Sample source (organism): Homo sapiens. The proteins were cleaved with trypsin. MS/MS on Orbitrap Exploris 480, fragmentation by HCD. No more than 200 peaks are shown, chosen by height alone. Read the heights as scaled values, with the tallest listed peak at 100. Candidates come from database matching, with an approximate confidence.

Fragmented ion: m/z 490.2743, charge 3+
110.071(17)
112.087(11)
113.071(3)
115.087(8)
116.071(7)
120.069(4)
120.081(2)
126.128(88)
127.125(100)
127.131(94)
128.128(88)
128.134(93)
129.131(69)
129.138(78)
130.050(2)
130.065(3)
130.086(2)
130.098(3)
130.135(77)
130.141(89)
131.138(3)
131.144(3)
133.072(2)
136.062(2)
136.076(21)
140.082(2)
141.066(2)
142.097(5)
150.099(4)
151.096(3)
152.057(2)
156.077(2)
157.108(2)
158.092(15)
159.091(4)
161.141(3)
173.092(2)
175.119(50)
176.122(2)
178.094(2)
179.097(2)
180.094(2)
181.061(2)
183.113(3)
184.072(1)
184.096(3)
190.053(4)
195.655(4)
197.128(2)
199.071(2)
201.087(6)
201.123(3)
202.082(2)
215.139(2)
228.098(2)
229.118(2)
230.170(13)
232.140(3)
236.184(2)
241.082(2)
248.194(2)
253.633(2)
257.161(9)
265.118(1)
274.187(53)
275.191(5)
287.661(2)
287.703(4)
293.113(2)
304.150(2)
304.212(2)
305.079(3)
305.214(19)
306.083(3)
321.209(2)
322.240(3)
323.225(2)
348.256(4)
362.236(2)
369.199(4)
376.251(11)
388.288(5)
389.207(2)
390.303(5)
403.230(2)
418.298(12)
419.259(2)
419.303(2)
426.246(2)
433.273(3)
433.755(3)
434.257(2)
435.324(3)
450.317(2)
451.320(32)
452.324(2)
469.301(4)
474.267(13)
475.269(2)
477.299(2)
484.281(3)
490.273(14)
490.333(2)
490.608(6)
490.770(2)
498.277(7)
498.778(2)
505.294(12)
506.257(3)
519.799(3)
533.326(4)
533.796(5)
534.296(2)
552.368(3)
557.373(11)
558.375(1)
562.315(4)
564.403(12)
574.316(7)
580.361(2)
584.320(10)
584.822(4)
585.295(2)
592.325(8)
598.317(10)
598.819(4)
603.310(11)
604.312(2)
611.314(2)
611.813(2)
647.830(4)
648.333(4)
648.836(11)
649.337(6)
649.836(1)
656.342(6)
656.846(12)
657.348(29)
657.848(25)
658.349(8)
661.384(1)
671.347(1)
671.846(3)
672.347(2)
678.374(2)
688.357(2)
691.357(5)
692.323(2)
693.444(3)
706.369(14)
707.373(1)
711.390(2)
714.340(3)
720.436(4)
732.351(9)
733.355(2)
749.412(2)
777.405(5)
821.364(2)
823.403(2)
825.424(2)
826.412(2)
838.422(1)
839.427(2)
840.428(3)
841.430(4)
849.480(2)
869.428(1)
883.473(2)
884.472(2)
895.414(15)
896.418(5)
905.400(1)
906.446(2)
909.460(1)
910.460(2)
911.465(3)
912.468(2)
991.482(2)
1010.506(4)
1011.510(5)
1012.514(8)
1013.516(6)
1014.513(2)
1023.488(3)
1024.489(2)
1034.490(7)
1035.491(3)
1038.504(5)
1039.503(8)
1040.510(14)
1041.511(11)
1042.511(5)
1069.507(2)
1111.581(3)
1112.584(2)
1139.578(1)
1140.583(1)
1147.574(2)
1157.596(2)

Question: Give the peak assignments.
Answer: y(1) at 175.119; y(2) at 274.187; y(3) at 403.230; y(4) at 474.267; y(5) at 603.310; y(6) at 732.351; y(7) at 895.414; b(1) at 418.298; b(2)++ at 287.703; b(4)++ at 433.755; b(5)++ at 498.277; b(6)++ at 533.796; b(7)++ at 598.317; y(1)-H2O at 157.108; y(1)-NH3 at 158.092; y(2)-NH3 at 257.161; y(5)-H2O at 585.295; y(6)-H2O at 714.340; y(8)-NH3 at 1034.490; b(2)-NH3 at 557.373; b(3)-NH3 at 720.436; b(4)-NH3 at 849.480; a(1) at 390.303; precursor+++ at 490.273; imm R-NH3 at 112.087; imm Y at 136.076; intact tag at 305.214; tag reporter at 126.128; tag reporter at 127.125; tag reporter at 127.131; tag reporter at 128.128; tag reporter at 128.134; tag reporter at 129.131; tag reporter at 129.138; tag reporter at 130.135; tag reporter at 130.141; tag reporter at 131.138; tag reporter at 131.144; y(1) isotope at 176.122; y(2) isotope at 275.191; b(1) isotope at 419.303; b(4)++ isotope at 434.257; y(4) isotope at 475.269; precursor+++ isotope at 490.608; b(5)++ isotope at 498.778; b(6)++ isotope at 534.296; b(2)-NH3 isotope at 558.375; b(7)++ isotope at 598.819; y(5) isotope at 604.312; y(6) isotope at 733.355; y(7) isotope at 896.418; y(8)-NH3 isotope at 1035.491

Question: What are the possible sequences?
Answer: [+304.2071]-LRYEEAEVR [0.99]